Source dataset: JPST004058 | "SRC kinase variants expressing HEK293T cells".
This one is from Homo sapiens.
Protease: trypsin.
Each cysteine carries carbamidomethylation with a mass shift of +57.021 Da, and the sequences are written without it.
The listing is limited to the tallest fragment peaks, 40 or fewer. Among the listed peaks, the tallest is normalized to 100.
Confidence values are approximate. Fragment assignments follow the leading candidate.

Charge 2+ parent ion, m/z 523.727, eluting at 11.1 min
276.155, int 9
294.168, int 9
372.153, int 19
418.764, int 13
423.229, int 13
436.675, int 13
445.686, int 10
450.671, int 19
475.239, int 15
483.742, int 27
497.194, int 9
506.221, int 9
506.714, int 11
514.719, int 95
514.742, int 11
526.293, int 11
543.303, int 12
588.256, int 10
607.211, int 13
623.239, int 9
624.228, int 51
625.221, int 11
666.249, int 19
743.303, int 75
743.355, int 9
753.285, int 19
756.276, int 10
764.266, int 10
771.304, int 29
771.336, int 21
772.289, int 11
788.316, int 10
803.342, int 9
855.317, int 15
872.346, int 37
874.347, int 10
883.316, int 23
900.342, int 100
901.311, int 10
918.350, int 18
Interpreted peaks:
276.155  y2 +EK
423.229  y3 +F
666.249  y4 +Y[Phospho]
753.285  y5 +S
294.168  b2 +RH
624.228  b4 +SY[Phospho]
771.304  b5 +F
900.342  b6 +E
450.671  b6^2
872.346  y6-18
436.675  y6-18^2
607.211  b4-17
883.316  b6-17
743.303  a5
514.719  p-18^2
Match: RHSY[Phospho]FEK - near certain
Mods: phosphorylation on Y4
Formula: C44H64N13O15P
Theoretical neutral mass: 1045.4382 Da
Explained intensity: 63%